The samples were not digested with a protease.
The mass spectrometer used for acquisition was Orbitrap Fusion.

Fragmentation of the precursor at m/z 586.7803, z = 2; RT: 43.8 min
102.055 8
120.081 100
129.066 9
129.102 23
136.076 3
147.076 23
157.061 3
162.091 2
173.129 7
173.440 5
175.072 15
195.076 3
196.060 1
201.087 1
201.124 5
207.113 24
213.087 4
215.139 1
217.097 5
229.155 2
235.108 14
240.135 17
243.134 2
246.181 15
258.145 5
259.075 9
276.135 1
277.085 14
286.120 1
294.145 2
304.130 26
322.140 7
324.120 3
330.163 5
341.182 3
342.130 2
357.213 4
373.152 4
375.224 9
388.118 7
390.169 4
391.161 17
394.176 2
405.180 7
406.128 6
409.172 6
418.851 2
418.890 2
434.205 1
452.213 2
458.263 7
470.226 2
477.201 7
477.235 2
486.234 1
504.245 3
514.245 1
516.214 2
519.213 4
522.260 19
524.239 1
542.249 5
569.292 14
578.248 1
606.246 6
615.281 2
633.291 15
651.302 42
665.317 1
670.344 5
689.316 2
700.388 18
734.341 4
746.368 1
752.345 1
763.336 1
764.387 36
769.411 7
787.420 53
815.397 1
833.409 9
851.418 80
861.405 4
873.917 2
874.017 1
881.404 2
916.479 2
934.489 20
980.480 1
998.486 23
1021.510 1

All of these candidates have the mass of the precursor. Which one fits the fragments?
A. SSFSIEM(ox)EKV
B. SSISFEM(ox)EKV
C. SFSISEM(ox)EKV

A
The b and y ions that match come to 10 for A, 6 for B and 7 for C.

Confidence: 0.99
Fragment matches: {"imm. E": 102.055, "imm. F": 120.081, "a2": 147.076, "b2-H2O": 157.061, "int. SI-CO": 173.129, "b2": 175.072, "int. SI": 201.124, "int. SF-CO": 207.113, "int. IE-CO": 215.139, "int. SF-H2O": 217.097, "y2-NH3": 229.155, "int. SF": 235.108, "int. EK-H2O": 240.135, "int. IE": 243.134, "y2": 246.181, "int. EK": 258.145, "int. EM(ox)-H2O": 259.075, "int. EM(ox)": 277.085, "a3": 294.145, "b3-H2O": 304.130, "b3": 322.140, "int. SIE": 330.163, "y3-H2O": 357.213, "y3": 375.224, "int. EM(ox)E-H2O": 388.118, "int. IEM(ox)": 390.169, "b4-H2O": 391.161, "int. M(ox)EK": 405.180, "int. EM(ox)E": 406.128, "b4": 409.172, "y4-CH4SO": 458.263, "int. SIEM(ox)": 477.201, "int. FSIE": 477.235, "b5-H2O": 504.245, "int. IEM(ox)E": 519.213, "b5": 522.260, "b6-H2O": 633.291, "b6": 651.302, "y6-CH4SO": 700.388, "b7-CH4SO": 734.341, "y6": 764.387, "y7-CH4SO": 787.420, "y7-H2O": 833.409, "y7": 851.418, "y8-CH4SO": 934.489, "y8-H2O": 980.480, "y8": 998.486}